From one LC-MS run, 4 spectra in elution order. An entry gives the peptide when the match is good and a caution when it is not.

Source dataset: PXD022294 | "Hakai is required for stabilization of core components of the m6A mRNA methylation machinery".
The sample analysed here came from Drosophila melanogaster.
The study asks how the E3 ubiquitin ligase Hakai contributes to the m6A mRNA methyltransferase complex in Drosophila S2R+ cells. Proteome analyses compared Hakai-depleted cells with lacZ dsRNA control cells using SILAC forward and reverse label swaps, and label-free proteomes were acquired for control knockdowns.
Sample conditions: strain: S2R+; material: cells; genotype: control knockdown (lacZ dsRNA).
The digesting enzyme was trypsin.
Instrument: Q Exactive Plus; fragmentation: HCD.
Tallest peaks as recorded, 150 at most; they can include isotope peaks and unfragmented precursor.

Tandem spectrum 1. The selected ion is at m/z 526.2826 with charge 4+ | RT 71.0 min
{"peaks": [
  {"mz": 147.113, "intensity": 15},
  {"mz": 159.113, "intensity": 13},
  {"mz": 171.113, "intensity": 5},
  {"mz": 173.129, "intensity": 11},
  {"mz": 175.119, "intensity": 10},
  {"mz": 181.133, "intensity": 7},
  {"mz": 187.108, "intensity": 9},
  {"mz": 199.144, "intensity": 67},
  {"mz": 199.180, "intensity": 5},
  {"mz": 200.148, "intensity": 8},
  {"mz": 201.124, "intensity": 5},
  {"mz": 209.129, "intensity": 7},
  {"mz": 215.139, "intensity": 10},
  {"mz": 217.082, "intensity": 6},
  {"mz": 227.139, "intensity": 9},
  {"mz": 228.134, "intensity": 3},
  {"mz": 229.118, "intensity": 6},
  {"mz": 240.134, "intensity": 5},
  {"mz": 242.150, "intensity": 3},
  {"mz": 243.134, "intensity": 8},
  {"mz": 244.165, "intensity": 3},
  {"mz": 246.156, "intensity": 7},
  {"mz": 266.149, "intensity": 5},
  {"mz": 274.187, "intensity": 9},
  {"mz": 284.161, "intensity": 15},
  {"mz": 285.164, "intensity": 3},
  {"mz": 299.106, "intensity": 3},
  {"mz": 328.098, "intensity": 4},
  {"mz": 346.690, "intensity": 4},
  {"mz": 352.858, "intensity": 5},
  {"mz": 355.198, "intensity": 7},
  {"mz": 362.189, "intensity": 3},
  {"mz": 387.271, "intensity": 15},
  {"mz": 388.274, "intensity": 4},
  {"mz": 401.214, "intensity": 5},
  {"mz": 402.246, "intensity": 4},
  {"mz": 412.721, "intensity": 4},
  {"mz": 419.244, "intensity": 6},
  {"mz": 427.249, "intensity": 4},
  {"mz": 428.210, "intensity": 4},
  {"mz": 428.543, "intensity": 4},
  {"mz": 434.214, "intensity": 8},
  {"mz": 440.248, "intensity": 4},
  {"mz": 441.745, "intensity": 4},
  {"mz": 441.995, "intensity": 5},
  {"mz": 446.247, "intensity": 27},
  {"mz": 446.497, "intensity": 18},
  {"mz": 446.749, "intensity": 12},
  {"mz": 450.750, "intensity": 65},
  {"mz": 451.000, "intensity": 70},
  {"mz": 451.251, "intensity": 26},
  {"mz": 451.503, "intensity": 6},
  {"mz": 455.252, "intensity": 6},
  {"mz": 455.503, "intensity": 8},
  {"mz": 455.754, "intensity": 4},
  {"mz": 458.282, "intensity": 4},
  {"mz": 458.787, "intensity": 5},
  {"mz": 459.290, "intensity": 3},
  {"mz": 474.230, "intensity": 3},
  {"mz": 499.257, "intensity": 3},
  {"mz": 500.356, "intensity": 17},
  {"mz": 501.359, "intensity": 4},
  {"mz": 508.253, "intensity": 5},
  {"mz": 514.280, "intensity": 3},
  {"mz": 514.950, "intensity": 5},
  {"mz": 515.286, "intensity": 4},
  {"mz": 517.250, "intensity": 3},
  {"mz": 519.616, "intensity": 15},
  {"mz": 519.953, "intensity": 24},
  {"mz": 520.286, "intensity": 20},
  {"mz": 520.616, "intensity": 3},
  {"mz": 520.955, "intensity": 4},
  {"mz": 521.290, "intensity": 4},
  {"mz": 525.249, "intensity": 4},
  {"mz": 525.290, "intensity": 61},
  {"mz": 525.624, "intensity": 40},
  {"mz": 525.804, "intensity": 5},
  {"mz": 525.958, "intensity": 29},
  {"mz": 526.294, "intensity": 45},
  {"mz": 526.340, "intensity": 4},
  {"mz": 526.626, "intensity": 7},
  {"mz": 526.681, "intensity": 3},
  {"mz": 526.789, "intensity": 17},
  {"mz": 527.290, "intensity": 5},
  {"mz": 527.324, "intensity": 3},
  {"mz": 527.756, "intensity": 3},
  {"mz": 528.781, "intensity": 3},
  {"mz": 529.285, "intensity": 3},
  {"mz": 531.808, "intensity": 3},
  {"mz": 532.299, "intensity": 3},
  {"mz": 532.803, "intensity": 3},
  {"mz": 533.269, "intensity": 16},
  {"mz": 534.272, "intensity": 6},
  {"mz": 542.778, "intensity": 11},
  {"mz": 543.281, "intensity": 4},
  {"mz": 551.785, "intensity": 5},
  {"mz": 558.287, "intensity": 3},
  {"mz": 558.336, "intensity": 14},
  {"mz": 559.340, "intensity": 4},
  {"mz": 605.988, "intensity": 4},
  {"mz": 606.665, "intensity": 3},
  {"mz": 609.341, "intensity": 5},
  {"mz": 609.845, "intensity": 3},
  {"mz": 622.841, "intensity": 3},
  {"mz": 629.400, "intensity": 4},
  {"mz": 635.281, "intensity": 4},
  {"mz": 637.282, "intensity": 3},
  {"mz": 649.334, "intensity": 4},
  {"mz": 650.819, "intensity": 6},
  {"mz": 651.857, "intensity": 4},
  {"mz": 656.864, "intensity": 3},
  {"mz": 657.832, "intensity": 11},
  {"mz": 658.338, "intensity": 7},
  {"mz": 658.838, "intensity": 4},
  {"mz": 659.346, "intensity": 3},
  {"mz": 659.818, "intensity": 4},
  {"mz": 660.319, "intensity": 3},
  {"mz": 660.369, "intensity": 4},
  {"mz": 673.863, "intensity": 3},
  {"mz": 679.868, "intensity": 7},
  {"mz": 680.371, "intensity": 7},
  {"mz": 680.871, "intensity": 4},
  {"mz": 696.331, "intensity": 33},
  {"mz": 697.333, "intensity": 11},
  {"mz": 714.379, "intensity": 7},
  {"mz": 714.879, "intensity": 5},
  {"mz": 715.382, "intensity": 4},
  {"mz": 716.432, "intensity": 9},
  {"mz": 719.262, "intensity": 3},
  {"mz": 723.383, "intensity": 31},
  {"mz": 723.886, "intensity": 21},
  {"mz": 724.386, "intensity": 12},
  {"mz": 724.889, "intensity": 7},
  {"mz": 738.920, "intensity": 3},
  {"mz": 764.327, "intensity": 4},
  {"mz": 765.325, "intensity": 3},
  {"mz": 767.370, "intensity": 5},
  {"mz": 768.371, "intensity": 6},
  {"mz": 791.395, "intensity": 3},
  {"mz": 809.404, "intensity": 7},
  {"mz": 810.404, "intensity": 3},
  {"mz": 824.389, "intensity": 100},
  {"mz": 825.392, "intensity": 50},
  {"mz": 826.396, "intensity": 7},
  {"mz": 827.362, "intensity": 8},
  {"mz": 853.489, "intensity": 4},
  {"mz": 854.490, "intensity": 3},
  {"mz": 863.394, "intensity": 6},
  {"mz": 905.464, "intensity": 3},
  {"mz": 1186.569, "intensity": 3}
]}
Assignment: unassigned

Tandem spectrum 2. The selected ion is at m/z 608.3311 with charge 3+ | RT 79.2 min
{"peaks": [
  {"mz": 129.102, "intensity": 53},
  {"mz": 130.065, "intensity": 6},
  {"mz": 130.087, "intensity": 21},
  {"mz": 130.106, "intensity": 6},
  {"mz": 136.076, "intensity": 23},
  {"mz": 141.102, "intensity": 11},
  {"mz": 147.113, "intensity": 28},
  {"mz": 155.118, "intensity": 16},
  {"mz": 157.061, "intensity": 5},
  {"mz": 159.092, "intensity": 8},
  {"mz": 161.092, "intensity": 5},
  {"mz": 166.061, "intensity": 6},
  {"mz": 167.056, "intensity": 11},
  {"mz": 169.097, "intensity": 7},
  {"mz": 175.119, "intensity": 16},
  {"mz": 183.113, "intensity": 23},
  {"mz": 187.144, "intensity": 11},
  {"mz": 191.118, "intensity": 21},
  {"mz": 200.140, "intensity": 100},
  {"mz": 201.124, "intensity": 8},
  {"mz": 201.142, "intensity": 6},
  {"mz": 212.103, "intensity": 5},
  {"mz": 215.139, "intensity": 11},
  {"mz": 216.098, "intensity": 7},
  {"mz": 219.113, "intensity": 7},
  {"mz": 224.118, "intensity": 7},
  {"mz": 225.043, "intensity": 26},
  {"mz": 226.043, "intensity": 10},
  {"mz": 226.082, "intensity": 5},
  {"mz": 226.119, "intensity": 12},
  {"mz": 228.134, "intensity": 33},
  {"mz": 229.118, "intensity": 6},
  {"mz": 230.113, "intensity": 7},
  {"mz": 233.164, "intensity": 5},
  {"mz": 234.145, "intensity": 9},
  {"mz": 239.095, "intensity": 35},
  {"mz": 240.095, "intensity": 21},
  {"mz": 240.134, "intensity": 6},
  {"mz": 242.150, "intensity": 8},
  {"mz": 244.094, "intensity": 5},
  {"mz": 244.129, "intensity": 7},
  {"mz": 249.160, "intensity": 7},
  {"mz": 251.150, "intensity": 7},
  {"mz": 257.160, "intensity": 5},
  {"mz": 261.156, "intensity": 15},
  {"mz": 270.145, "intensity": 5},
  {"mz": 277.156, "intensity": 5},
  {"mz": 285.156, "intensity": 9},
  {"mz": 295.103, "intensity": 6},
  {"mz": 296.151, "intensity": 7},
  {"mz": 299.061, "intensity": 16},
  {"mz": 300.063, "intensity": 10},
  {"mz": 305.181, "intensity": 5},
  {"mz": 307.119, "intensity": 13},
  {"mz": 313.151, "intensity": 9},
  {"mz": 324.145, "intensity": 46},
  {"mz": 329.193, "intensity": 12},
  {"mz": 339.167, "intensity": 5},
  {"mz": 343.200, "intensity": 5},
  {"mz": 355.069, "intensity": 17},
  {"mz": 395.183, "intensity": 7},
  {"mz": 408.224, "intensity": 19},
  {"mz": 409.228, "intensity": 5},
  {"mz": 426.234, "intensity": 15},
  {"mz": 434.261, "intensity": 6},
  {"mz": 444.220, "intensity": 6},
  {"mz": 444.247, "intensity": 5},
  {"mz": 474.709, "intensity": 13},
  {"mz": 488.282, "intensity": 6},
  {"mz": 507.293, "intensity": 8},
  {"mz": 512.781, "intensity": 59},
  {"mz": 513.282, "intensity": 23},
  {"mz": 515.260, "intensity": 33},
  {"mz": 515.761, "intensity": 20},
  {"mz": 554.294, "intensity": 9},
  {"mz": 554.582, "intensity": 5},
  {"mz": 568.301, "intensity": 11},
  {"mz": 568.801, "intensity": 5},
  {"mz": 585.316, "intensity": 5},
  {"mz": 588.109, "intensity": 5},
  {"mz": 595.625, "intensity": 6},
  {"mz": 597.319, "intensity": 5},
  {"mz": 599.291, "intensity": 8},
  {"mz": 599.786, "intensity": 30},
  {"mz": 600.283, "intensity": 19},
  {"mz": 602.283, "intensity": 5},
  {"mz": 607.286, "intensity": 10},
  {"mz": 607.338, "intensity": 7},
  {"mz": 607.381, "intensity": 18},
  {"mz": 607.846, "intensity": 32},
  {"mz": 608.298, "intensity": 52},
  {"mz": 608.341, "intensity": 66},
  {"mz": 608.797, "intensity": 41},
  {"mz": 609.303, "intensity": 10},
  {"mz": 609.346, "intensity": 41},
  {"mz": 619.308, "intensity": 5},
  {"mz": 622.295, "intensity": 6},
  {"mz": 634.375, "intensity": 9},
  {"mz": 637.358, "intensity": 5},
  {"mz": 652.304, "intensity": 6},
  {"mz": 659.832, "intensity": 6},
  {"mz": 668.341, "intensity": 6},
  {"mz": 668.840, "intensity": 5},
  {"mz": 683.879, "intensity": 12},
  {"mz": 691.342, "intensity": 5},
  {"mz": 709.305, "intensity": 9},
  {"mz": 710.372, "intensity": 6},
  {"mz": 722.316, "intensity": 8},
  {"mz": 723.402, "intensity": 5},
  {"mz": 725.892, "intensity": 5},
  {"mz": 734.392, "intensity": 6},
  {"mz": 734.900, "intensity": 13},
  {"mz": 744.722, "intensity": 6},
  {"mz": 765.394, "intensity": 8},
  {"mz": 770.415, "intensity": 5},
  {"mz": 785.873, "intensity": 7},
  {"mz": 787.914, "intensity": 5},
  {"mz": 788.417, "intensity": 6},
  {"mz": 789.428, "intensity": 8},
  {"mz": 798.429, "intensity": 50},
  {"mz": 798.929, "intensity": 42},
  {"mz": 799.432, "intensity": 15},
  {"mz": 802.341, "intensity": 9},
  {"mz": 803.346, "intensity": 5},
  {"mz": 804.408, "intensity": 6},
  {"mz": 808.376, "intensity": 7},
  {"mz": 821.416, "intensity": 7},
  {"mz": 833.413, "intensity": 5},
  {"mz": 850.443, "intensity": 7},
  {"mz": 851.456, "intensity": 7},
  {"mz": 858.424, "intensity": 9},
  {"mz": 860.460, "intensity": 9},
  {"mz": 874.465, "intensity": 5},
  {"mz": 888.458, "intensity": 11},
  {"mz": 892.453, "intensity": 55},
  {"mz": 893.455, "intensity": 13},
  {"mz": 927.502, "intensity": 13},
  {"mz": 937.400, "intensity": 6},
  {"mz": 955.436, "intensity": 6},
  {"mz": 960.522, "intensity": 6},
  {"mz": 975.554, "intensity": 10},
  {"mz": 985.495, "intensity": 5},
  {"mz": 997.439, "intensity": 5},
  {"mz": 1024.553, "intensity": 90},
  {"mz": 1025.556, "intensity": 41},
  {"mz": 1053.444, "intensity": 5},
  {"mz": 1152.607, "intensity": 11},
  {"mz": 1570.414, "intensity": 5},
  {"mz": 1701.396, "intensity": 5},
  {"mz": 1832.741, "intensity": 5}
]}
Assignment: NIGATTLQPPQNSPTKR (0.95)
Theoretical neutral mass: 1821.9697 Da | Bonds covered: 7 of 16
Fragment annotation: y1+ = 175.119, a2+ = 200.140, a2+ M+1 = 201.142, internal GAT-H2O = 212.103, b2+ = 228.134, internal GAT = 230.113, internal IGA = 242.150, a3+ = 257.160, b3+ = 285.156, b4-NH3+ = 339.167, internal TLQ = 343.200, internal TTLQ = 444.247, y9++ = 512.781, y9++ M+1 = 513.282, y10-NH3++ = 568.301, y10-NH3++ M+1 = 568.801, y12++ = 683.879, y13-NH3++ = 725.892, y15-H2O++ = 789.428, y15++ = 798.429, y15++ M+1 = 798.929, y15++ M+2 = 799.432, y8+ = 927.502, y9+ = 1024.553, y9+ M+1 = 1025.556, y10+ = 1152.607

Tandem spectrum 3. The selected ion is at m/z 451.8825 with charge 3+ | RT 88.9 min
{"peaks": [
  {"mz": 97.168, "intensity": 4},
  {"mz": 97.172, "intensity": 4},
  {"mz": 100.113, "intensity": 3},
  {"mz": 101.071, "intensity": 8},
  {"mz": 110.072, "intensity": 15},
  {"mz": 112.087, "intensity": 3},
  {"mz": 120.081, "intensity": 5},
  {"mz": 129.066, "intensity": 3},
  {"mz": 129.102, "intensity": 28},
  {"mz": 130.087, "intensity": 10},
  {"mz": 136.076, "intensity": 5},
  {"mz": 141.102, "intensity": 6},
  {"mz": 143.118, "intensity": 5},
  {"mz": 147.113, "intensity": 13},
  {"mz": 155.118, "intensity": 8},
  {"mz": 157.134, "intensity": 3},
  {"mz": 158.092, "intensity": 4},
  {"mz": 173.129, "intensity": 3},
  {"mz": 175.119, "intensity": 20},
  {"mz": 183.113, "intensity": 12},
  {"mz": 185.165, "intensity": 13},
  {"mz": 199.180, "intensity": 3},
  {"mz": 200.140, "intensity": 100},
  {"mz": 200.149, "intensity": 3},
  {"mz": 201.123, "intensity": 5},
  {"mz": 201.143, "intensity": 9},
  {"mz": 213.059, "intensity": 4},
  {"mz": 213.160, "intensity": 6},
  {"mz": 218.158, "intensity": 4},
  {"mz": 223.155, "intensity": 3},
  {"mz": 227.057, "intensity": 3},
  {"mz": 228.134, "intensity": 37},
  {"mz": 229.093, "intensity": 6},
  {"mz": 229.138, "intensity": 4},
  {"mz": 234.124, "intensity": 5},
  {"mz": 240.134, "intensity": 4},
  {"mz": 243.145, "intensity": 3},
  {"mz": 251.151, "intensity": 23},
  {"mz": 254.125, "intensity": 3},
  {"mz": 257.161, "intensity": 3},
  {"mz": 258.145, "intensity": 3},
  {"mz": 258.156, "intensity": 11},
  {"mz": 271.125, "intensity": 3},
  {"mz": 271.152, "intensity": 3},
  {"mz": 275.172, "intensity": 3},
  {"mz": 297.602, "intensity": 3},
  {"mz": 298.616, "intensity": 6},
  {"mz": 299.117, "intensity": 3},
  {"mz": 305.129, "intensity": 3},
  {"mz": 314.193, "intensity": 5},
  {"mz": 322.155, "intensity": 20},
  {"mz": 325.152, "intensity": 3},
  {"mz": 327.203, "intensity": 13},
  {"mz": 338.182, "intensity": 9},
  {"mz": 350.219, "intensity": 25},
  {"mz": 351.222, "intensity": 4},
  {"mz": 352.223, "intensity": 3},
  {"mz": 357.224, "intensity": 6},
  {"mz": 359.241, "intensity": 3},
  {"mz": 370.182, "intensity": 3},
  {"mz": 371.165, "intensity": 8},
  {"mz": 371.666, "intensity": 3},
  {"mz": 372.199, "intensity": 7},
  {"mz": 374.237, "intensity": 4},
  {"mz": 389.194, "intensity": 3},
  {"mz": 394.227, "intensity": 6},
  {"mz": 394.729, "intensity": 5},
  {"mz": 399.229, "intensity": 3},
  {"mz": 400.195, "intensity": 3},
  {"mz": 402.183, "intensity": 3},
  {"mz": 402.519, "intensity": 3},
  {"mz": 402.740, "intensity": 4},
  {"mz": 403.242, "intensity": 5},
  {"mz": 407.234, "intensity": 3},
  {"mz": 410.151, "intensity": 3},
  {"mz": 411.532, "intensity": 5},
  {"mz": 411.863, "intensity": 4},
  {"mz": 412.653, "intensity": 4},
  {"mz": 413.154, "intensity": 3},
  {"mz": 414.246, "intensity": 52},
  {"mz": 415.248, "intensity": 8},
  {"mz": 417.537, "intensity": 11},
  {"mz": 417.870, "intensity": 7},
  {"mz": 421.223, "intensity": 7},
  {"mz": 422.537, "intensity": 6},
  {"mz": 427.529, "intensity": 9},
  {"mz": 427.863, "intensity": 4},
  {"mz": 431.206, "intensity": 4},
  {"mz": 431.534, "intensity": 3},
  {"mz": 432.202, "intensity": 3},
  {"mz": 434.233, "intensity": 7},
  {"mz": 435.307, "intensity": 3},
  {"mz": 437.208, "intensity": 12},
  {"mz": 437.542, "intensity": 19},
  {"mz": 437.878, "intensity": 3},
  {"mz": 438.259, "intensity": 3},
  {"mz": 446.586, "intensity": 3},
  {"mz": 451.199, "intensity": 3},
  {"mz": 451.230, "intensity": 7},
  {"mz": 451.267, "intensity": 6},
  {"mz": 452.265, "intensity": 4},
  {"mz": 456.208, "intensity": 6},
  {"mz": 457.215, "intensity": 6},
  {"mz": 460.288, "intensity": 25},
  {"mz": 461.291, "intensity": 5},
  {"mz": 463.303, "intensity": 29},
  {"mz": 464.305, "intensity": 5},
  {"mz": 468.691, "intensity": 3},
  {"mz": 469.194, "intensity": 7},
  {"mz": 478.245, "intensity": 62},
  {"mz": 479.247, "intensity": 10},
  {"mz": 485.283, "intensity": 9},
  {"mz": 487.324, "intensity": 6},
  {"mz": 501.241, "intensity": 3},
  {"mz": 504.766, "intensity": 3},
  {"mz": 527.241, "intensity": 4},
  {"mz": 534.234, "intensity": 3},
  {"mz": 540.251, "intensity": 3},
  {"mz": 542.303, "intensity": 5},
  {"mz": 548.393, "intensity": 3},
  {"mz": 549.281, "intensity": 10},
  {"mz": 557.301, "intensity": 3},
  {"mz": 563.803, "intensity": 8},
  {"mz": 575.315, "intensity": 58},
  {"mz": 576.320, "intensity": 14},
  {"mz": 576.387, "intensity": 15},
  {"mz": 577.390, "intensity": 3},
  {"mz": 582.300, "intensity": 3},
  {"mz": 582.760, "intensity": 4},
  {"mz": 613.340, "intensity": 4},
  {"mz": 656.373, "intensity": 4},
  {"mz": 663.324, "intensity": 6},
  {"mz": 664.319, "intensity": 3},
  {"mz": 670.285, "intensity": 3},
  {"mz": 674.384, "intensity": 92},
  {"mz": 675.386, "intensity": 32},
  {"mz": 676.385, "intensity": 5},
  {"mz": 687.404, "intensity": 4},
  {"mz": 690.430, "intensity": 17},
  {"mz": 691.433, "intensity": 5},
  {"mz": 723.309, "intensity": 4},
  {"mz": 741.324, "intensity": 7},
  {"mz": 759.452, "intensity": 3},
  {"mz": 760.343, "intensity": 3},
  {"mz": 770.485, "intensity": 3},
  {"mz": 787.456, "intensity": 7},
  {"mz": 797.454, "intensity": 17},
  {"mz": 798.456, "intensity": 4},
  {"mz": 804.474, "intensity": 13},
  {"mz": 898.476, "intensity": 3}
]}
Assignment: unknown

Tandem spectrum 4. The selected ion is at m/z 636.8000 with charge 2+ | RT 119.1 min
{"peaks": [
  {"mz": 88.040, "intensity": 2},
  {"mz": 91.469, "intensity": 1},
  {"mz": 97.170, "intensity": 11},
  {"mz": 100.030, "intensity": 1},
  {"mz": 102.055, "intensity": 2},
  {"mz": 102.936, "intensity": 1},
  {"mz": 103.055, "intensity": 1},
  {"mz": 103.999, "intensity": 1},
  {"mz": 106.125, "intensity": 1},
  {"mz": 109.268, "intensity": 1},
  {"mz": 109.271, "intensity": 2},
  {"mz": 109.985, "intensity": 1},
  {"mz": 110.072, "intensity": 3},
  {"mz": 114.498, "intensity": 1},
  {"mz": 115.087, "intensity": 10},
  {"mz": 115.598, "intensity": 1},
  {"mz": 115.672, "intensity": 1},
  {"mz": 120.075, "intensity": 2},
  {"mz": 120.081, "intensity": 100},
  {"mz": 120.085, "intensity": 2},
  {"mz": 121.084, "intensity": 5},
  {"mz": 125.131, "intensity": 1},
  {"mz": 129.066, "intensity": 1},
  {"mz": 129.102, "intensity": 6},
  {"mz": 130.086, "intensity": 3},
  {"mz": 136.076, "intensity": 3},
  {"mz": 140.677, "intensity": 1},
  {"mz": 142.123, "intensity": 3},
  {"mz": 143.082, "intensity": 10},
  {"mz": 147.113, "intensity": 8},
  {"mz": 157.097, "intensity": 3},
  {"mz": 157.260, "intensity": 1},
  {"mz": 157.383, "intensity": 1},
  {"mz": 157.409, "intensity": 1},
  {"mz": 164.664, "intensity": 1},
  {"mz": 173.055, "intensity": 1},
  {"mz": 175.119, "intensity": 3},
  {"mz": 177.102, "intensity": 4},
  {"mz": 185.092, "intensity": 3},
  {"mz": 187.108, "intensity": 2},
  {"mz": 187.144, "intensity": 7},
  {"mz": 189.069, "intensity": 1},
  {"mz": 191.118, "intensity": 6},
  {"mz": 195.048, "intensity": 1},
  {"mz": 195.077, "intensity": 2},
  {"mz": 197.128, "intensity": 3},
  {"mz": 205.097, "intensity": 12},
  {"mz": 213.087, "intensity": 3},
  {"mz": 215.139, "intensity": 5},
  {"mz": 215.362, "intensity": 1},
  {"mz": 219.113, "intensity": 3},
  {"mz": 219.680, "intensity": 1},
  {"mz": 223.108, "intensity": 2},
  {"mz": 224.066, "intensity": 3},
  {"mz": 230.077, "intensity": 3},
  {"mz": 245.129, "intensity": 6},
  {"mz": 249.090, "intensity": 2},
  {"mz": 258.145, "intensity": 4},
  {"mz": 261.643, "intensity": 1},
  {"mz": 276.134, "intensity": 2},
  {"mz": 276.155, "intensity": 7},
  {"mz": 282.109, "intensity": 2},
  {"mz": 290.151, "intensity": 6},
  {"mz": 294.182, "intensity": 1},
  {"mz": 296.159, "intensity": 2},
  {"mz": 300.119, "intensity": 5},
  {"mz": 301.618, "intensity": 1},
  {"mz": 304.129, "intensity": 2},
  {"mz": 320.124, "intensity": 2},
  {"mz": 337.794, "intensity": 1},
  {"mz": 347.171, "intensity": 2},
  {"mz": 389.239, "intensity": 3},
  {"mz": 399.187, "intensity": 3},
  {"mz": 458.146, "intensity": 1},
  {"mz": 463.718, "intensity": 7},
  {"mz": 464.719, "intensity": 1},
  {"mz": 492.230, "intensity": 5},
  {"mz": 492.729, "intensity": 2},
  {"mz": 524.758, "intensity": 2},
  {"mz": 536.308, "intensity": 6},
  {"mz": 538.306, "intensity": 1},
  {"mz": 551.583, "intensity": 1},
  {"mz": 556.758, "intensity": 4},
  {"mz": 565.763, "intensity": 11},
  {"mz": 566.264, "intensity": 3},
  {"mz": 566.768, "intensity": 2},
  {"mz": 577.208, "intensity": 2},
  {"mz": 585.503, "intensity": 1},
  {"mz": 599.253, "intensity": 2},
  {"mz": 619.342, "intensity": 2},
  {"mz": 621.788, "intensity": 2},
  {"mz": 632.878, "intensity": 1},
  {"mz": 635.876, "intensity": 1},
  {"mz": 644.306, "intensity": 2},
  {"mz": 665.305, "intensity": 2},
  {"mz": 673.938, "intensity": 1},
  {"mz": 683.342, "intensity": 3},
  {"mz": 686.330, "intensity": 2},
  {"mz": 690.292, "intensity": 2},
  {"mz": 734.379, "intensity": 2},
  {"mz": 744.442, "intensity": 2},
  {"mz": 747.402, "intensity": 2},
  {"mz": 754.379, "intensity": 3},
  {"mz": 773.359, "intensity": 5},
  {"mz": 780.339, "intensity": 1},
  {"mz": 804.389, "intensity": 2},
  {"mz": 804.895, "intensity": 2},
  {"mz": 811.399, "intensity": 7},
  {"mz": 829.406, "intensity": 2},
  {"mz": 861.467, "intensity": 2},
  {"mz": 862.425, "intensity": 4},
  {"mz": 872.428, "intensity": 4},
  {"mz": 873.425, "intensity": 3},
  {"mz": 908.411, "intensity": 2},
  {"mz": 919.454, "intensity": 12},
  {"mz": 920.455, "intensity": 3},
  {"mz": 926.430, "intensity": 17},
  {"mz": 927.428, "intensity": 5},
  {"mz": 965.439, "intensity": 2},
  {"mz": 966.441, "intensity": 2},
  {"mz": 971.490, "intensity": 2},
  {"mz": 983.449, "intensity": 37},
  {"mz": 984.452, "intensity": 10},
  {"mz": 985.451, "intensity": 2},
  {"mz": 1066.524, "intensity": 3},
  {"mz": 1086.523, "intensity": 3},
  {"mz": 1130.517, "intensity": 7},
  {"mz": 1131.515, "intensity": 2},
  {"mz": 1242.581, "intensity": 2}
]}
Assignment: none found